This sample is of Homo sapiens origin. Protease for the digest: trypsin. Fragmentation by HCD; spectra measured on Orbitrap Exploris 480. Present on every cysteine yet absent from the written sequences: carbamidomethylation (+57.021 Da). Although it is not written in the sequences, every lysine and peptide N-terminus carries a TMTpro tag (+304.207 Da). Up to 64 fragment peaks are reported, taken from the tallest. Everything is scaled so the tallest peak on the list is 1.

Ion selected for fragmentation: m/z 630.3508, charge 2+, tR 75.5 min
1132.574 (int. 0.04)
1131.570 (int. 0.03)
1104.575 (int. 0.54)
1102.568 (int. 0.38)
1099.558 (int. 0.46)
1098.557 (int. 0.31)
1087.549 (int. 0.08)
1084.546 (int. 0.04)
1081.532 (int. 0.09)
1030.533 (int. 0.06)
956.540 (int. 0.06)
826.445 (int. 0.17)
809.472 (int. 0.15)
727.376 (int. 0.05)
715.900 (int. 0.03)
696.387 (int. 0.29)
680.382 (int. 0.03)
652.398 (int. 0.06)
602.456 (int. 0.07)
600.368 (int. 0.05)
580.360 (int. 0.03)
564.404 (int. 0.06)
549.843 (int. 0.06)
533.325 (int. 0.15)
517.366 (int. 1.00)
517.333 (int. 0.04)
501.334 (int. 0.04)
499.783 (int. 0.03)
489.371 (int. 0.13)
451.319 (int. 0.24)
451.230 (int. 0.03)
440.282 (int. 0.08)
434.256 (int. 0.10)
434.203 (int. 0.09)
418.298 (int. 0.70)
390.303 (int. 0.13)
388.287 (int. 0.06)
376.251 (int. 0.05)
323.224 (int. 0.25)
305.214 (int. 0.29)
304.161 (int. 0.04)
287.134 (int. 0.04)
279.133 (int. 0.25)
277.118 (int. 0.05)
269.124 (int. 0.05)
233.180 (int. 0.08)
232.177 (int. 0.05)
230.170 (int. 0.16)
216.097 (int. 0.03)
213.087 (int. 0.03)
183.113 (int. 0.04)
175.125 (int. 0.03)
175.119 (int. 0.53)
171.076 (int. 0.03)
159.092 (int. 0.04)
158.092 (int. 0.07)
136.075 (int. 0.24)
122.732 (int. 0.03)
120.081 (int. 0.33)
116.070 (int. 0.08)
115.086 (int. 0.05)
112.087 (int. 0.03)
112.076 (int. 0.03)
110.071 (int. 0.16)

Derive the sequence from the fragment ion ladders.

With a charge of 2+, the precursor at m/z 630.3508 amounts to 1258.687 Da as a neutral molecule.

Starting from water plus a proton (19.018), the y series reads from the C-terminus:
y1 175.119: +156.101 = R
y2 304.161: +129.042 = E
y3 451.230: +147.069 = F
y5 727.376: +276.146 = a gap (could be L/I + Y, in either order)
y6 826.445: +99.069 = V
Remainder from the last y ion to MH+: 433.25 = E with the terminal +304.21

b series, N-terminal end first, starting from the mass of a proton (1.007):
b1 434.256: +433.249 = E with the terminal +304.21
b2 533.325: +99.069 = V
b3 696.387: +163.062 = Y
b4 809.472: +113.085 = L/I
b5 956.540: +147.068 = F
MH+ minus water minus the last b ion: 285.14 = a gap (could be E + R, or V + W, in either order)

Matched to EVYLFER, 1258.688 Da calc. The masses do not tell L from I, so that choice is not read from the ladders.

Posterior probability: 99%
Ions assigned:
m/z 175.119: y1
m/z 120.081: immonium F
m/z 305.214: tag ion
m/z 696.387: b3
m/z 136.075: immonium Y
m/z 826.445: y6
m/z 533.325: b2
m/z 809.472: b4
m/z 434.256: b1
m/z 434.203: y3-NH3
m/z 158.092: y1-NH3
m/z 956.540: b5
m/z 727.376: y5
m/z 287.134: y2-NH3
m/z 304.161: y2
m/z 112.087: immonium R-NH3
m/z 451.230: y3